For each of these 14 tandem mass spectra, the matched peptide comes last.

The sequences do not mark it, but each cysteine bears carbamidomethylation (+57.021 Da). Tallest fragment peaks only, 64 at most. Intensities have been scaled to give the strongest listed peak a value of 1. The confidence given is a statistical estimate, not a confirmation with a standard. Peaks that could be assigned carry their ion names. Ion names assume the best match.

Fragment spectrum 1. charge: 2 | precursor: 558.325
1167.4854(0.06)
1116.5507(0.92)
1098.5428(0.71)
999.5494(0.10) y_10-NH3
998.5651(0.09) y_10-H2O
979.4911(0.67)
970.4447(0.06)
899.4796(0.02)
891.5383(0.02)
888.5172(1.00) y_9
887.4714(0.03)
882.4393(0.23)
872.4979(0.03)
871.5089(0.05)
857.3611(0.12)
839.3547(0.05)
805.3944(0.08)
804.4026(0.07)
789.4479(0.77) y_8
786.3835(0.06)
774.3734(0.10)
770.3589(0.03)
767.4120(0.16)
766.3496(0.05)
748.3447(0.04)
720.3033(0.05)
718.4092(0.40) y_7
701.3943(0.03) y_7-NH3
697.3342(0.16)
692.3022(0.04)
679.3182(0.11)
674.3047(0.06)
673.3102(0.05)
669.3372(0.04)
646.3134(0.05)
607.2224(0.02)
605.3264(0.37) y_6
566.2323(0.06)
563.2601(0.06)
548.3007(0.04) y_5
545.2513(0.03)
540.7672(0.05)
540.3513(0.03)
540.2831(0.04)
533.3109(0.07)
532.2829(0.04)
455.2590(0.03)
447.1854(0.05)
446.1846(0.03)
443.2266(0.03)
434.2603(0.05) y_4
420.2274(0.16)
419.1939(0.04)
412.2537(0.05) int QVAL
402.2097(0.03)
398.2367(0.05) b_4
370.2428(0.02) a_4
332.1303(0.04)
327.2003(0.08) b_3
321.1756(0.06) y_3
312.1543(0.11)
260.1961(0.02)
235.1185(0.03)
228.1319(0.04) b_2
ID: VQVALGNISSK (near certain, 99%)

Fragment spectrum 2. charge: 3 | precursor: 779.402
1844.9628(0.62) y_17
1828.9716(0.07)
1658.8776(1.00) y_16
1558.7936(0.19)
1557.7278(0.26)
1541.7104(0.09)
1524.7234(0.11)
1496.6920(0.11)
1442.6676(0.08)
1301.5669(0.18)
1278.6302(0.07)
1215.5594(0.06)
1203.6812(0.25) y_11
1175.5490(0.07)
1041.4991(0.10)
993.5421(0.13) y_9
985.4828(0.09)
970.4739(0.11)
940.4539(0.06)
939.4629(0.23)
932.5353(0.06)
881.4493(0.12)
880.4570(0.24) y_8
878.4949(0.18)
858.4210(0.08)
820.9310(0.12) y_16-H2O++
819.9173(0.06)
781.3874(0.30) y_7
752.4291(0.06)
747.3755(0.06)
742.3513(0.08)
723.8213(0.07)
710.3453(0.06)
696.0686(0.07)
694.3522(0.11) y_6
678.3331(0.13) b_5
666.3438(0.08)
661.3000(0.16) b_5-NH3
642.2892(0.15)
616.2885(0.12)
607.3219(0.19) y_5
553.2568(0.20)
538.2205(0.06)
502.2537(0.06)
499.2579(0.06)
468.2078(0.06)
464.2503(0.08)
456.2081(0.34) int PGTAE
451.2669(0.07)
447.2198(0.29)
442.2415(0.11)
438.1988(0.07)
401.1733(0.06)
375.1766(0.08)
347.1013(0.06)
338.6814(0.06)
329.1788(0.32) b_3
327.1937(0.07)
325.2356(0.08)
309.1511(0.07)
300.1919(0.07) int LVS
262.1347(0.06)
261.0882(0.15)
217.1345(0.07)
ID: TNLYWPGTAEPLLVSSPEHPK (very likely, 90%)

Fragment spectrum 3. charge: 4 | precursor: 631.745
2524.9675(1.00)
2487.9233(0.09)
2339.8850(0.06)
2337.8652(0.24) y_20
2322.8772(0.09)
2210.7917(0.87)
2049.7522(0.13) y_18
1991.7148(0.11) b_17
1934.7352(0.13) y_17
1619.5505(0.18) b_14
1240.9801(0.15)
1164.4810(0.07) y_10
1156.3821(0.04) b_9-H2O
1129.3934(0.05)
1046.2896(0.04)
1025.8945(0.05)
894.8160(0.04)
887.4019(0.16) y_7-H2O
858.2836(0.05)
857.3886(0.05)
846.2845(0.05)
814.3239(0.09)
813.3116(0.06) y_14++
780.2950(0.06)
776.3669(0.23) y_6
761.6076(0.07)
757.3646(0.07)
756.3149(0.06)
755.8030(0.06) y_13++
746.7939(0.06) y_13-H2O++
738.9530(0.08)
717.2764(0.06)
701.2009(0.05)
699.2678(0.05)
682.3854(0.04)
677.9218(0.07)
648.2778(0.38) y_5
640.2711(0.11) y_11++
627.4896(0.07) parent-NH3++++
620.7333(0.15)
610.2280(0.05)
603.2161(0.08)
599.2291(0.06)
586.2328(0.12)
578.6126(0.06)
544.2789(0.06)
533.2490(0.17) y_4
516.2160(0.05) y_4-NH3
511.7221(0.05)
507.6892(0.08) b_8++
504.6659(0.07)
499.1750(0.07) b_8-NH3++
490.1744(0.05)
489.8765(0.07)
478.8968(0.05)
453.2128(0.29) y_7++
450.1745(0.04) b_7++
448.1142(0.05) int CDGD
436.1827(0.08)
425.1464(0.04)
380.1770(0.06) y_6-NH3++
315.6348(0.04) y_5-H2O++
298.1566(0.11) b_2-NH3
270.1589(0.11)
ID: WKCDGDHDCADGSDEKDCTPR (near certain, 99%)

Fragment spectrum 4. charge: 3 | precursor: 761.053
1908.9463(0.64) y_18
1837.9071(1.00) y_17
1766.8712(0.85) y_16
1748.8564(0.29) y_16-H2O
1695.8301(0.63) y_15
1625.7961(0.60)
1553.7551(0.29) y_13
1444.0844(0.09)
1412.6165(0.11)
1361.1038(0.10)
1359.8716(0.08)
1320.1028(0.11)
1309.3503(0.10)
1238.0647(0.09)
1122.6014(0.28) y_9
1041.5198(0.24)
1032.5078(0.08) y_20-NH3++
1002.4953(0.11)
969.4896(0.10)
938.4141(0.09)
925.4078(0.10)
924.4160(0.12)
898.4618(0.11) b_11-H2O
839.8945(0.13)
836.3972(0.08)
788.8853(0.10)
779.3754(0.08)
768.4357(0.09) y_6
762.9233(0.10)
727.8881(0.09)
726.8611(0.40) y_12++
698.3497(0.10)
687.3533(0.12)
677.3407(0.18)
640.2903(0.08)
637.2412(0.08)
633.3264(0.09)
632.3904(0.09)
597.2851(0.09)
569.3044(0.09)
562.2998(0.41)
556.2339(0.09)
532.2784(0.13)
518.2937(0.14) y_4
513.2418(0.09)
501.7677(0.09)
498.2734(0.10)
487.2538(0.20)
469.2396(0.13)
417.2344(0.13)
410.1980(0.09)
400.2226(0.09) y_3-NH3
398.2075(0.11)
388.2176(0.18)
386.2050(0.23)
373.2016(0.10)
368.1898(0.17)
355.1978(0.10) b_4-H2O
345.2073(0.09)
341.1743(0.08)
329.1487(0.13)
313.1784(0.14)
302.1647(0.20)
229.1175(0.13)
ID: VTTAAAAAATSQDPEQHLTELR (very likely, 90%)

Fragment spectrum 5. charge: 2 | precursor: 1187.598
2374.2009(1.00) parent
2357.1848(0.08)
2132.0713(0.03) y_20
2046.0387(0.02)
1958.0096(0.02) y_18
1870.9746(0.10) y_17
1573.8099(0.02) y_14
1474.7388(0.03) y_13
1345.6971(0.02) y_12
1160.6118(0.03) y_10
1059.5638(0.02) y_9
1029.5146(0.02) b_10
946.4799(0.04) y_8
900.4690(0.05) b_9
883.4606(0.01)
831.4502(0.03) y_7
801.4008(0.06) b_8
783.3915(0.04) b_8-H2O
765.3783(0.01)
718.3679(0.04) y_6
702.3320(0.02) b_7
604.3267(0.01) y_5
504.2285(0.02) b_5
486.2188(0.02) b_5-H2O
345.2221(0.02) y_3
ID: IESSSPTVVEGQTLDLNCVVAR (near certain, 99%)

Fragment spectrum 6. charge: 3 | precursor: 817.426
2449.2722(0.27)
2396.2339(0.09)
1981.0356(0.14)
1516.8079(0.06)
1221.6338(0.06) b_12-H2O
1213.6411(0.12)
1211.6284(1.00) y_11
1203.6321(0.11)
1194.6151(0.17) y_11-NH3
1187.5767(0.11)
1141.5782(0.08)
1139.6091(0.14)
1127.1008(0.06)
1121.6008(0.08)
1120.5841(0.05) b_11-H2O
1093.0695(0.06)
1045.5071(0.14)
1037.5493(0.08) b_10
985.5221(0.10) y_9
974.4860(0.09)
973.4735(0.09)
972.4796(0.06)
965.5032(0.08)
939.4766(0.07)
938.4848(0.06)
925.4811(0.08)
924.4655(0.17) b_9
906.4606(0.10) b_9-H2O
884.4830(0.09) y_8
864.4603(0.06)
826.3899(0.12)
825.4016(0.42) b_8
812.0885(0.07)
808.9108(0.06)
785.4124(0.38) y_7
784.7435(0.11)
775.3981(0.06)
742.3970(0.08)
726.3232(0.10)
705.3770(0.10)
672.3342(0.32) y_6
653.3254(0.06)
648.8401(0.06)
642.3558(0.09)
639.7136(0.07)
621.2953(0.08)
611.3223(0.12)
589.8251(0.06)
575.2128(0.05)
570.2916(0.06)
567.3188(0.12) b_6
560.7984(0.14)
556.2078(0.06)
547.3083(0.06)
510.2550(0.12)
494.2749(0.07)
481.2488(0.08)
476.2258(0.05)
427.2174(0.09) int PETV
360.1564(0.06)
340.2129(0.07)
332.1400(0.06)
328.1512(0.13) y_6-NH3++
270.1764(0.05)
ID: VPAEGLEEVLTTPETVLTGHTEK (very likely, 90%)

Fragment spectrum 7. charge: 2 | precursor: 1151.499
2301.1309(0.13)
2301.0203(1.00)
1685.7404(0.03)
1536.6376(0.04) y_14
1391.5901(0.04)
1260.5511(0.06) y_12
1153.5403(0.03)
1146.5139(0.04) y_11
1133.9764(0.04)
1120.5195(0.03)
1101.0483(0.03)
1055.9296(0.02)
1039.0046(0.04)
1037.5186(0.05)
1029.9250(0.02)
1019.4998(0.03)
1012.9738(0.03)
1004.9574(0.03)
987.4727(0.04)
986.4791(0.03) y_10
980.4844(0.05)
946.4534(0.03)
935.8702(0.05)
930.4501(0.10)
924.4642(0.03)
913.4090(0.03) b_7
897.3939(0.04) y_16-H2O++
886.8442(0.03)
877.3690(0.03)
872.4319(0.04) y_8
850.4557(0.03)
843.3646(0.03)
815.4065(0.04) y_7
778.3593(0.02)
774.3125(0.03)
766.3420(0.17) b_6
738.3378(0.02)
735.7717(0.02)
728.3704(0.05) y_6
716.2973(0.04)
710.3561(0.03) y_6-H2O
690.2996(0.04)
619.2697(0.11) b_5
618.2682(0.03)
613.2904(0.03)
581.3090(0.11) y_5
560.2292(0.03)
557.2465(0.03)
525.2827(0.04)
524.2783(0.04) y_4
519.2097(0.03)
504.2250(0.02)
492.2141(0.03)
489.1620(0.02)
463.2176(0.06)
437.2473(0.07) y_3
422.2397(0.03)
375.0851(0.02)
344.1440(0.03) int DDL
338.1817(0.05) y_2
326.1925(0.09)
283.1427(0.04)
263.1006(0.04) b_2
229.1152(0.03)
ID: FDDLQFFENCGGGSFGSVYR (near certain, 99%)

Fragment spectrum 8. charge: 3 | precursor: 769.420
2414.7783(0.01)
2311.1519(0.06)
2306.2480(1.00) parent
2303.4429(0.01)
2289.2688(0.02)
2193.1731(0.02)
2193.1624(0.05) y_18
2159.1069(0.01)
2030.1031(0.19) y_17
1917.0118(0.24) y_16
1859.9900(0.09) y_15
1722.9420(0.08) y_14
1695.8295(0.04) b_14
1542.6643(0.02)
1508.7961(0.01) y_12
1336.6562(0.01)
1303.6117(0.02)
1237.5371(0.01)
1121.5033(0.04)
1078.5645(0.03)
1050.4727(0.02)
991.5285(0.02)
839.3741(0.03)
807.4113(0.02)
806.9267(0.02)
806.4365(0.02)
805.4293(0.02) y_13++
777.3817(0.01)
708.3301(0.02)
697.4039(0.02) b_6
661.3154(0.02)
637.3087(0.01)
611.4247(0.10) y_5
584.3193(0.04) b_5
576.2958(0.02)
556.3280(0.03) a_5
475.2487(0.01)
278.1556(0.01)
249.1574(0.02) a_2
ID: LYIGHLTTLCHDRDPLILR (very likely, 90%)

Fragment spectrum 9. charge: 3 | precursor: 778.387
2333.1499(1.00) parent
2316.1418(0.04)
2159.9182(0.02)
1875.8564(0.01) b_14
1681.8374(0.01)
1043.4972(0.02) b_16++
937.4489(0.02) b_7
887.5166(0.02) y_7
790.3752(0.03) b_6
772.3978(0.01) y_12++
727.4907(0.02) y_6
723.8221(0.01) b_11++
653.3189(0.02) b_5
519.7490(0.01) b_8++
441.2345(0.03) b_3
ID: RFHPDHFTCTFCLRPLTK (near certain, 99%)

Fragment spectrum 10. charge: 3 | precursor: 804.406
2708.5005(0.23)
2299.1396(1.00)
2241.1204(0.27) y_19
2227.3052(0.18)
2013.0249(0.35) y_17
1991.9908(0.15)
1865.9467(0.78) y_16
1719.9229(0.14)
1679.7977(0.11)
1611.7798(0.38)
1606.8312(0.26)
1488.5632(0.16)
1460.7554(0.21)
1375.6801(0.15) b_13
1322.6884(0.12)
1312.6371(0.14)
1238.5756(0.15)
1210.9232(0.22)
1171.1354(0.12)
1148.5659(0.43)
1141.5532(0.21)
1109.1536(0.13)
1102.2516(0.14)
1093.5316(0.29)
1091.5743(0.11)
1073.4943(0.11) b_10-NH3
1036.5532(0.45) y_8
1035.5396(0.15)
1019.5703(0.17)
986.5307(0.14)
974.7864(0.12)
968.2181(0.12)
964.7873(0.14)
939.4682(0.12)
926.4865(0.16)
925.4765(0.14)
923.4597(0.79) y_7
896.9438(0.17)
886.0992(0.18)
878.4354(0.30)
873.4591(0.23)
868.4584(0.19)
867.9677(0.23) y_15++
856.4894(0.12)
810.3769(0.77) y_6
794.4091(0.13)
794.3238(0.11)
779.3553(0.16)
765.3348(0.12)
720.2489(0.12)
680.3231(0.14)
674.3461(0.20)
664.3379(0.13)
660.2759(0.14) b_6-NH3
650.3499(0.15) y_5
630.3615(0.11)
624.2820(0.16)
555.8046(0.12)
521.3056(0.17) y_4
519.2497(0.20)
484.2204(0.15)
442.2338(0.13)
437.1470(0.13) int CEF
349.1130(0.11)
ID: IGNNFMDGLKDGIILCEFINK (very likely, 90%)

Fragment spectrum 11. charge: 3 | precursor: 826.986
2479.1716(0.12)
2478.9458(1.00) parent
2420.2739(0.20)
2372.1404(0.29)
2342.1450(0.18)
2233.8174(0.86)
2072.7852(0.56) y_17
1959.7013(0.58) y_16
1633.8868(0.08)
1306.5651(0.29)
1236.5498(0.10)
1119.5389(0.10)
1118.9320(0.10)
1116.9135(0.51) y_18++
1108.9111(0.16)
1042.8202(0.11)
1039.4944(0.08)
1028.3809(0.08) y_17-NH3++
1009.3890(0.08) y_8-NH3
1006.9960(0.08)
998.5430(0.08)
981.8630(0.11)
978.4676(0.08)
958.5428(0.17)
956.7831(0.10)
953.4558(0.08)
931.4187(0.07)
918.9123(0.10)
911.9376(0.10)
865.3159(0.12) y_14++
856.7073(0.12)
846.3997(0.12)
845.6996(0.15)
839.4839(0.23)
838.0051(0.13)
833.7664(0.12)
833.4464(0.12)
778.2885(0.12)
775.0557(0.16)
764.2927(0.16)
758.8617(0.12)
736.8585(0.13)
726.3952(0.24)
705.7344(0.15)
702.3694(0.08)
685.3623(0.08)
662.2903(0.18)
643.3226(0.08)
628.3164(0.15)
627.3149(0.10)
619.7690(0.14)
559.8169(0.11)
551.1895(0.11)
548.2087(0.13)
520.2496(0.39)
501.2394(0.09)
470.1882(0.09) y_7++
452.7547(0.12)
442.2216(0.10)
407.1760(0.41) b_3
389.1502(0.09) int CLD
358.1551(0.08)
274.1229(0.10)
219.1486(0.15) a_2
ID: FVCLDDSFGHDCSLTCDDCR (very likely, 90%)

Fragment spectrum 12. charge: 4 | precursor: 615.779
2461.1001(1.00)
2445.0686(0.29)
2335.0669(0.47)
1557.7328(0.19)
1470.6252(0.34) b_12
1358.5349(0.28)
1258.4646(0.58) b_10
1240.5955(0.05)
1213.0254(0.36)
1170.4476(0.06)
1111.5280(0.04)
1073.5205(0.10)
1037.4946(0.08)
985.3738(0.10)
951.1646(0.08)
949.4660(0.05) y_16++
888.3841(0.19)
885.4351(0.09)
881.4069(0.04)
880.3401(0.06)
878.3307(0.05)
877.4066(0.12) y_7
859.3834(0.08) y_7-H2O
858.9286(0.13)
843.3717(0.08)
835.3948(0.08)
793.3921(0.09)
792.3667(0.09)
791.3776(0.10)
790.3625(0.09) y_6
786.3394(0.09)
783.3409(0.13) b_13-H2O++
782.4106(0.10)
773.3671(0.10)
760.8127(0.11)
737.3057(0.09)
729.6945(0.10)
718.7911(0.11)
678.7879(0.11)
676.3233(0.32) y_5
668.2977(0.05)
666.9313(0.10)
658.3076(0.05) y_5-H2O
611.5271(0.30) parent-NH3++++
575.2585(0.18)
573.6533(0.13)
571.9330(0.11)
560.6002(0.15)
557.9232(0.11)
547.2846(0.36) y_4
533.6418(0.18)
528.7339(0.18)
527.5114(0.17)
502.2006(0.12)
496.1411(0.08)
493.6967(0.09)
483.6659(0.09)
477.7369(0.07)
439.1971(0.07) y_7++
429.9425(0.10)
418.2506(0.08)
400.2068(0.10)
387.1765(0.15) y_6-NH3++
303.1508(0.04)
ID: NCKCGQEEHDVLLSNEEDRK (very likely, 90%)

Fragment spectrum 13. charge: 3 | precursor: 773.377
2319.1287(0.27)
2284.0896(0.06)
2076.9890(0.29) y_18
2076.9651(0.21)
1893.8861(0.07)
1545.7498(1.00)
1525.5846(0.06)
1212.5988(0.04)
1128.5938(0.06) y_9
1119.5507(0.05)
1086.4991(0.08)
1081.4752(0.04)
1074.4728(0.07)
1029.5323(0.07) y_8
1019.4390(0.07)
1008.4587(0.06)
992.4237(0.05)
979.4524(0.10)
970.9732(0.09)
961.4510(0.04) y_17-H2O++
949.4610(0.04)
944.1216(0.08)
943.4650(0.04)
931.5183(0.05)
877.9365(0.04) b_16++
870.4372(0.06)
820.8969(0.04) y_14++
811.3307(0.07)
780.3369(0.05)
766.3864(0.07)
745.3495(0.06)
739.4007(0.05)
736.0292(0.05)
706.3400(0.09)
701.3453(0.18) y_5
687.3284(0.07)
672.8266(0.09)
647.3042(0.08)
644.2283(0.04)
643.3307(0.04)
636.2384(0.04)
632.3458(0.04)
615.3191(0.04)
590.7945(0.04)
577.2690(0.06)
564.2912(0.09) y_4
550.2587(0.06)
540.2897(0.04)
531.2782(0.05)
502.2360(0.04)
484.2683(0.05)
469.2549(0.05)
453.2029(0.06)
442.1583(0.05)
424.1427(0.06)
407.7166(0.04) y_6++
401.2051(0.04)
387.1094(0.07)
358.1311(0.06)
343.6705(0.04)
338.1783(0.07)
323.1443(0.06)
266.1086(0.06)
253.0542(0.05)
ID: LQHGLEGHTGCVNTLHFNQR (very likely, 90%)

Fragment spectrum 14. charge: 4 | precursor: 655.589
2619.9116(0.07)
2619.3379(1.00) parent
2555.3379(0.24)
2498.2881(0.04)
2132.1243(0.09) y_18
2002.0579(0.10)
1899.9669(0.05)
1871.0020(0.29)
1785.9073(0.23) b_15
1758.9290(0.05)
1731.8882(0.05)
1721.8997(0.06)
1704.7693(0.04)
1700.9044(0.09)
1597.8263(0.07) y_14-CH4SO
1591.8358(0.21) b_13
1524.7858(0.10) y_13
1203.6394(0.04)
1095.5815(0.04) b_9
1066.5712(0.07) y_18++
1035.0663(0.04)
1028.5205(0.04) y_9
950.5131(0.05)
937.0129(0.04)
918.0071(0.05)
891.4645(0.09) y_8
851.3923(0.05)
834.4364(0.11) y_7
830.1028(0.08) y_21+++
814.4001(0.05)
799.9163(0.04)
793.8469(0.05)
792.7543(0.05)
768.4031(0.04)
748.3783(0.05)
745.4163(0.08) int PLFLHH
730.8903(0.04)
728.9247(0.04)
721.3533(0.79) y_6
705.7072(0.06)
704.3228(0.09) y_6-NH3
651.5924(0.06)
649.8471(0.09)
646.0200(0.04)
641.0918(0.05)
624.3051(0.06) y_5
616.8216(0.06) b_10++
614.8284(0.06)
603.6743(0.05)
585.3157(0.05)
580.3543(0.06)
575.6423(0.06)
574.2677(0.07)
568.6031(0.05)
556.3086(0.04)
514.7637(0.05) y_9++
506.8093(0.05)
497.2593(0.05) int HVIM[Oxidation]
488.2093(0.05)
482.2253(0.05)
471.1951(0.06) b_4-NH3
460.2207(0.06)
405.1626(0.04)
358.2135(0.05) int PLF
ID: MNNKPLFLHHVIM[Oxidation]HGIPNFESK (very likely, 85%) / another sequence or form (long shot, 15%)

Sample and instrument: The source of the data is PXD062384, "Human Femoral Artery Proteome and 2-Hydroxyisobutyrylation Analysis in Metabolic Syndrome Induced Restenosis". The sample was sourced from Homo sapiens. Enzyme: trypsin. MS used: timsTOF Pro. Fragment m/z values are singly charged equivalents where a charge could be assigned, and as recorded otherwise.